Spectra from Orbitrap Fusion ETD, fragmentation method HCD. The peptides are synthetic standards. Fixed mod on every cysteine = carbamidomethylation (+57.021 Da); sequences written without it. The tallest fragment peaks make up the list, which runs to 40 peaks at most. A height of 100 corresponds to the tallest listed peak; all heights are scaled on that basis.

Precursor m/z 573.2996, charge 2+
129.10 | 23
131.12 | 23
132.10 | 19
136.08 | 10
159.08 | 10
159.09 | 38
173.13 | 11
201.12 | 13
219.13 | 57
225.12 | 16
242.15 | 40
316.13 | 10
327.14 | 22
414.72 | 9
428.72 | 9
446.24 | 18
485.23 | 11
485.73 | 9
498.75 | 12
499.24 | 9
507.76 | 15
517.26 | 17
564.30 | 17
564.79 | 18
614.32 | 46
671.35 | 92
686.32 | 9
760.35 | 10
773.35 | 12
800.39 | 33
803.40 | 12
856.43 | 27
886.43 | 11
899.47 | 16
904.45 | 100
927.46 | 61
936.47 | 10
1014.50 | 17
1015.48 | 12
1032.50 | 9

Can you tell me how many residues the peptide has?
The peptide has 11 residues.

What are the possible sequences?
LQTNRDGAASL
Certainty: 99%

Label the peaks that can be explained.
[(132.10, "y1"), (159.08, "internal-AS"), (201.12, "y2-H2O"), (219.13, "y2"), (225.12, "b2-NH3"), (242.15, "b2"), (428.72, "b8 2+"), (498.75, "b10-H2O 2+"), (499.24, "b10-NH3 2+"), (507.76, "b10 2+"), (564.30, "p-H2O 2+"), (564.79, "p-H2O 2+ isotope"), (671.35, "y7-H2O"), (803.40, "y8"), (856.43, "b8"), (899.47, "a9"), (904.45, "y9"), (927.46, "b9"), (1014.50, "b10"), (1015.48, "y10-NH3")]

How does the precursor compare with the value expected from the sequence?
That is an error of +0.9 ppm, since the calculated m/z is 573.2991.

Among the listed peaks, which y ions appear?
y1, y2, y8 and y9.